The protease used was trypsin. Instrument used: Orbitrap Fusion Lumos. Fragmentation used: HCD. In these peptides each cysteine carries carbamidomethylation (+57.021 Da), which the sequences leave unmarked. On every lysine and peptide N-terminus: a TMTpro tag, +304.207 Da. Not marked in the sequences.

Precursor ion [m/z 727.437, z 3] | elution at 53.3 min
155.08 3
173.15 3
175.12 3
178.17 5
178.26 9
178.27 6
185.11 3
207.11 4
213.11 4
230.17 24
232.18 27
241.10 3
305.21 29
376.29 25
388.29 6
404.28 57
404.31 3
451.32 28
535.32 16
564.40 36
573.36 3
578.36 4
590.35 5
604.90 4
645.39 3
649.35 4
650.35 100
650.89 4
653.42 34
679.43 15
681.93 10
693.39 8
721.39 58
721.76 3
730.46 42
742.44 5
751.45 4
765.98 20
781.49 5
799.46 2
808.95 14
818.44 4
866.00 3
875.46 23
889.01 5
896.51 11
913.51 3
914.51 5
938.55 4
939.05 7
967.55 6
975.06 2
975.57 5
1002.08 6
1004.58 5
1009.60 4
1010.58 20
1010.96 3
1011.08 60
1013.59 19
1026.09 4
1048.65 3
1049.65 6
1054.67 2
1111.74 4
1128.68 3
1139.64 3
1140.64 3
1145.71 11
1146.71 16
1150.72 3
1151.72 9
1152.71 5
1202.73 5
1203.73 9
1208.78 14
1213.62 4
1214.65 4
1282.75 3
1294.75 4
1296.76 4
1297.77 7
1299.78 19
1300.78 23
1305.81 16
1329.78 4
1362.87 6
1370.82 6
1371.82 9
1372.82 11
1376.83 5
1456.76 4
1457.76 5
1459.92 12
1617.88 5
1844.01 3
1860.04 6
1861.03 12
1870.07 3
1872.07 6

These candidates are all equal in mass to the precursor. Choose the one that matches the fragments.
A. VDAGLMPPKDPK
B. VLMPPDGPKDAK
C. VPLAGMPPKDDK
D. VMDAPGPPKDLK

The answer is D, VMDAPGPPKDLK. Matched b and y ions per candidate: 4 for A, 3 for B, 3 for C and 21 for D.

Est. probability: 99%
Peaks accounted for:
b3+: 650.35
b4+: 721.39
b1+: 404.28
y8++: 730.46
y2+: 564.40
y6++: 653.42
whole tag: 305.21
y1+: 451.32
a1+: 376.29
b6+: 875.46
y9++: 765.98
b2+: 535.32
y3+: 679.43
b10++: 808.95
y5+: 1208.78
y8+: 1459.92
internal PGPPKD: 896.51
y7++: 681.93
a4+: 693.39
y7+: 1362.87
y11++: 889.01
internal PPKD: 742.44
internal PGPPK: 781.49
b5+: 818.44
b9++: 751.45
y4+: 1111.74
y5++: 604.90
precursor-NH3+++: 721.76
internal PKD: 645.39
internal PG: 155.08